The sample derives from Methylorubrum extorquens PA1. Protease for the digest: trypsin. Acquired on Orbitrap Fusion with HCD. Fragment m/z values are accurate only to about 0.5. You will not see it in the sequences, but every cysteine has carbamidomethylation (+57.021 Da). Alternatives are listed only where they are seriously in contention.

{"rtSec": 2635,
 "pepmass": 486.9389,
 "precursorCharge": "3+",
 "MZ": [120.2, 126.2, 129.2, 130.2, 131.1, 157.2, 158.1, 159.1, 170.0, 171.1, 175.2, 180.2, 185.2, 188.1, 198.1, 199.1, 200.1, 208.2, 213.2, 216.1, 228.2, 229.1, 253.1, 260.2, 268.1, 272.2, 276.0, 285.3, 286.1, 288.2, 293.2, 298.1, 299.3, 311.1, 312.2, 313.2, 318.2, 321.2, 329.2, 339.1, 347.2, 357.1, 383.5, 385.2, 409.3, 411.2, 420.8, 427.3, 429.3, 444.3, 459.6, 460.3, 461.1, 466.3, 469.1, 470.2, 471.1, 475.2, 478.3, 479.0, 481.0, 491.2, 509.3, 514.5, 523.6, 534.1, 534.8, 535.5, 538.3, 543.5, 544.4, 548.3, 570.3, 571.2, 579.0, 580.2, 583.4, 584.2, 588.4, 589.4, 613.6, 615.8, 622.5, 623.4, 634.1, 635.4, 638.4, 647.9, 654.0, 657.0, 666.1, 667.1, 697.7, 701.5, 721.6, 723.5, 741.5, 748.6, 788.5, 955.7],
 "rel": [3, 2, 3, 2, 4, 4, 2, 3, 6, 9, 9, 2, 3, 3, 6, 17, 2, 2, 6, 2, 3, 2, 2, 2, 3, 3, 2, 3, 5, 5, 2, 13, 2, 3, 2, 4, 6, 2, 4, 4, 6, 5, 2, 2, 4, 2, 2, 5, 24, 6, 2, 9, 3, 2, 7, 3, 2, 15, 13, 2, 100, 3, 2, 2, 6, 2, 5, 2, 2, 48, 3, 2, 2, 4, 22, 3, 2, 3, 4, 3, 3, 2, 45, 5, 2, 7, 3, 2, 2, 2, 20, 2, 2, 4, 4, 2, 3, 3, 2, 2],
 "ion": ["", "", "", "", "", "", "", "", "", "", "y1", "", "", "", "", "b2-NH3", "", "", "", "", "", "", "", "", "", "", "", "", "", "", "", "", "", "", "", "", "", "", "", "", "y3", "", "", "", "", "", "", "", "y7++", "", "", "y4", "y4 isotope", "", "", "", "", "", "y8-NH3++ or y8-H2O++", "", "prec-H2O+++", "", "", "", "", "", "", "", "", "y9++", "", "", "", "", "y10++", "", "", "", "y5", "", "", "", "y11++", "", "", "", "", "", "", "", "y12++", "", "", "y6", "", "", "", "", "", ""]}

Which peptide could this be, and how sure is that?
QSSALDRLQLATR (confidence 99%)

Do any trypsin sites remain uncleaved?
1; cleavage was missed after R7.

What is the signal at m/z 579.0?
It is y10++ at m/z 579.0: the last 10 residues (ALDRLQLATR), charge 2+.

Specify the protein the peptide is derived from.
Uncharacterized protein (BK022_07780, A0A1S1P7S9), residues 32 to 44; it is shared, with other genes numbering 2.